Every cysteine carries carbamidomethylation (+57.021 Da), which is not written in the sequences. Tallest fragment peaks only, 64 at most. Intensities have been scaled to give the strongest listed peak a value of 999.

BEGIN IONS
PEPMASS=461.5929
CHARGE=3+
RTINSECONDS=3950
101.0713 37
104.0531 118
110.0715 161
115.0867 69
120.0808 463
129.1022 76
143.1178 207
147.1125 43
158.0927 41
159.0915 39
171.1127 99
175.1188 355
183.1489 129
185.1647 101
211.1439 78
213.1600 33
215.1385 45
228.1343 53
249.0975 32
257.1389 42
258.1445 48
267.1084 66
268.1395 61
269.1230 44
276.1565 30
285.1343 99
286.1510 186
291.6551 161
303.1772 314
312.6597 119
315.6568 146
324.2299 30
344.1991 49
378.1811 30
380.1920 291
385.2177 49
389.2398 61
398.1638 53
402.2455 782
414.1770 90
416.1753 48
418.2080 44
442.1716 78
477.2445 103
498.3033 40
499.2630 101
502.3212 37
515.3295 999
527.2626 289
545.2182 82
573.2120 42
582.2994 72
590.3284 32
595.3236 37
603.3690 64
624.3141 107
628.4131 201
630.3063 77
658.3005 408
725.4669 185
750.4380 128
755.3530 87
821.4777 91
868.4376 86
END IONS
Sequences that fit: {"IEHFMPLLVQR": 0.99}
Elemental formula: C64H103N17O15S
Monoisotopic mass: 1381.7540 Da
Intensity explained: 74%
Bond coverage: 8 of 10
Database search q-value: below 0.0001
Source protein: AP-1 complex subunit mu-2 (AP1M2, Q9Y6Q5)
Location: 30-40
Species: Homo sapiens
Neutral mass: 1381.757 Da
Stretches of unproven order: I1-H3
Assigned peaks:
immonium Q: 101.0713
immonium M: 104.0531
immonium H: 110.0715
immonium F: 120.0808
y1-17: 158.0927
y1: 175.1188
int(PL-28): 183.1489
int(LV-28): 185.1647
int(PL): 211.1439
int(LV): 213.1600
a2: 215.1385
int(VQ): 228.1343
int(EH-18): 249.0975
int(HF-28): 257.1389
int(EH): 267.1084
int(HF): 285.1343
y2-17: 286.1510
y2: 303.1772
int(PLL): 324.2299
b6^2+: 378.1811
b3: 380.1920
y3-17: 385.2177
y3: 402.2455
int(EHF): 414.1770
int(HFM): 416.1753
y4-17: 498.3033
a4: 499.2630
y4: 515.3295
b4: 527.2626
int(EHFM): 545.2182
y5: 628.4131
a5: 630.3063
b5: 658.3005
y6: 725.4669
b6: 755.3530
b7: 868.4376

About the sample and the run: The analysed material came from Homo sapiens. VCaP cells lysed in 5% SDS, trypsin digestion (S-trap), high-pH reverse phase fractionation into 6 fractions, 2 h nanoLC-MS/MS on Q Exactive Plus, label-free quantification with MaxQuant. Experimental condition: strain: VCaP; material: prostate cancer cell line. The digestion used trypsin. The measurements used Q Exactive Plus as the mass spectrometer and HCD for fragmentation.